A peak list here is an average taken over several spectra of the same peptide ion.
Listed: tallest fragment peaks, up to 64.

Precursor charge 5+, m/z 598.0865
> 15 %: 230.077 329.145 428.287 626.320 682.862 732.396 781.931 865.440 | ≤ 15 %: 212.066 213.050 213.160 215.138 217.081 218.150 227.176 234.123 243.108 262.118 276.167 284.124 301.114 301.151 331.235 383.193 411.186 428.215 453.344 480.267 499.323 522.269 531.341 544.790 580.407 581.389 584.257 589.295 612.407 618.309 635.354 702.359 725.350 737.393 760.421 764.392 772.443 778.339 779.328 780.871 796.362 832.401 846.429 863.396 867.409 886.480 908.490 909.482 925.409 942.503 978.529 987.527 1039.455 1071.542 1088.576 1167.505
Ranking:
1. GANFDKYAGQDIVSNASC[+57.0215]TTNC[+57.0215]LAPLAK (prob. 0.90)
Modified residues: carbamidomethylation on C18 and carbamidomethylation on C22 | Chemical formula: C126H200N36O44S2 | Protein match: Glyceraldehyde-3-phosphate dehydrogenase A (gapA, P0A9B2) | Residues: 133-160 | Protein's organism: Escherichia coli | Order not fixed by the main ion series: G1-N3, F4-Y7, A8-D11, I12-C18, A27-K28
Marked peaks:
218.15	y2
243.11	b3
331.24	y3
428.29	y4
499.32	y5
544.79	y10 2+
584.26	b11 2+
612.41	y6
772.44	y7
779.33	b7-NH3
796.36	b7
886.48	y8
987.53	y9
1071.54	y10-NH3
1088.58	y10
1167.51	b11

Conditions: The sample comes from Escherichia coli. The method of fragmentation was HCD.